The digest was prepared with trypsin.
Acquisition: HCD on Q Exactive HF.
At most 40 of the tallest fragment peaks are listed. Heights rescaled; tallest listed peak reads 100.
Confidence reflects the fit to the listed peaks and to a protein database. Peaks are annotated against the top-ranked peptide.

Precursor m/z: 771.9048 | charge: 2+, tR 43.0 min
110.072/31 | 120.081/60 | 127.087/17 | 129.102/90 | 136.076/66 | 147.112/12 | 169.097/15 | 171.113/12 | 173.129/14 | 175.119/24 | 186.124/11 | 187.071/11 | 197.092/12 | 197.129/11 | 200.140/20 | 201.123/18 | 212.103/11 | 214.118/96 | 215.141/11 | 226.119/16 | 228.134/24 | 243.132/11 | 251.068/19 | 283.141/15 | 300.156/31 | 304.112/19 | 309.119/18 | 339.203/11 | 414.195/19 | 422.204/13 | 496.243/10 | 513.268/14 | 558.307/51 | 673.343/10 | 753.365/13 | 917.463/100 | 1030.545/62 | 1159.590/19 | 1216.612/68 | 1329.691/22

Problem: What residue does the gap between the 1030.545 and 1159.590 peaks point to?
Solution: The separation is 129.045, consistent with glutamate (E) at residue mass 129.043.

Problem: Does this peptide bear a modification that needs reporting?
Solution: No, there is none to report.

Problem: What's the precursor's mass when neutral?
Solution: Taking the proton mass 1.00728 off the m/z and then multiplying by 2 gives 1541.795 Da.

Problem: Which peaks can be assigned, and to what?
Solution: 917.463 is y7; 214.118 is b2; 1216.612 is y10; 1030.545 is y8; 120.081 is immonium F; 300.156 is internal LGE; 110.072 is immonium H; 228.134 is internal NL; 175.119 is y1; 1329.691 is y11; 200.140 is internal NL-28; 414.195 is internal NLGE; 1159.590 is y9; 513.268 is b5; 753.365 is y6-17; 171.113 is internal LG; 197.092 is b2-17; 186.124 is a2; 243.132 is internal EI; 187.071 is internal GE; 215.141 is internal EI-28; 496.243 is b5-17; 673.343 is y5

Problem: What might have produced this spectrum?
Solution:
  VNLGEIFPDFHVR | 99%

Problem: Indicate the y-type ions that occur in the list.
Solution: y1, y5, y7, y8, y9, y10 and y11.

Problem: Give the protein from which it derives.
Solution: Thioredoxin domain-containing protein (pdam_00009060, A0A3M6T9B1, Pocillopora damicornis), residues 2 to 14.